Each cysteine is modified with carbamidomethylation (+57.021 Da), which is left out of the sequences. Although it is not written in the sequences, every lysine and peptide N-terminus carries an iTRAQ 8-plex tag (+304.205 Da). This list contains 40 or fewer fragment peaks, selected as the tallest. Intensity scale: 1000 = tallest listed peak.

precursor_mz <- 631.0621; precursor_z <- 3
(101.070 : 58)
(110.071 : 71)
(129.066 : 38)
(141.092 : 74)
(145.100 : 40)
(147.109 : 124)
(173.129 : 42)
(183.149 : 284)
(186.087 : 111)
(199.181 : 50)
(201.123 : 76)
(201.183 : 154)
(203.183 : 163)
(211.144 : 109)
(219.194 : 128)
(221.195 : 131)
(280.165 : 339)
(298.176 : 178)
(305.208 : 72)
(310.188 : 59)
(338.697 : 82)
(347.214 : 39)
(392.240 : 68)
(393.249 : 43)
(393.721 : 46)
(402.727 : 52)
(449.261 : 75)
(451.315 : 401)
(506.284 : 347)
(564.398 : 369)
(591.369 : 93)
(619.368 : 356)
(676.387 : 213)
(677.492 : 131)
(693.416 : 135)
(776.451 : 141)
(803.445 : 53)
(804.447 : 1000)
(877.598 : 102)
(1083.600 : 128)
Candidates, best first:
1. SGGIGQPLSLLLK 0.99
Modified residues: only the fixed ones; Theoretical neutral mass: 1890.1764 Da; Error: -6.3 ppm; Share of listed intensity explained: 74%; Bonds covered: 9 of 12; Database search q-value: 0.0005; Protein: Malate dehydrogenase (MDH2, A0A8C2S6Z1); Location: 41-53; Stretches of unproven order: P7-L8, S9-L11
Peak labels: y1 (451.315), y2 (564.398), y5 (877.598), b1 (392.240), b2 (449.261), b3 (506.284), b4 (619.368), b5 (676.387), b6 (804.447), b9-H2O (1083.600), a4 (591.369), a6 (776.451), internal LS-CO (173.129), internal PL-CO (183.149), internal GQ (186.087), internal LS (201.123), internal PL (211.144), internal PLS-H2O (280.165), internal PLS (298.176), imm Q (101.070), whole tag (305.208)

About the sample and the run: Species of origin: Capra hircus. Recorded for this sample: strain: Anhui white goat; material: ovary; itraq mix: prepubertal and pubertal ovaries. The protease used was trypsin. The measurements were made on Q Exactive HF.